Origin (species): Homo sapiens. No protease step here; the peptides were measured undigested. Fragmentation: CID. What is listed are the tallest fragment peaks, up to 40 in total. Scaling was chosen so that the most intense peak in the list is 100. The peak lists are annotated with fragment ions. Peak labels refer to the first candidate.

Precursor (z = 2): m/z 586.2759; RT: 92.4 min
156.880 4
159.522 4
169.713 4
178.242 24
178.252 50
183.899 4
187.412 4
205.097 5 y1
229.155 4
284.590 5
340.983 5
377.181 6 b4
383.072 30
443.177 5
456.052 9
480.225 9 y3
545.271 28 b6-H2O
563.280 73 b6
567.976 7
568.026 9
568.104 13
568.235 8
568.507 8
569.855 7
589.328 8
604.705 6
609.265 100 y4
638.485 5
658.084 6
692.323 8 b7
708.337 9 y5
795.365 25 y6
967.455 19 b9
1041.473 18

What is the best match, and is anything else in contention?
GTFASVEQFW (99%)

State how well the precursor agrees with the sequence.
The m/z should be 586.2746 in theory, so the error is +2.3 ppm.

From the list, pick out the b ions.
b4, b6, b7 and b9.

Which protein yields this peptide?
Eukaryotic translation initiation factor 4E type 2 (EIF4E2, O60573), residues 86 to 95.

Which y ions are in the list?
y1, y3, y4, y5 and y6.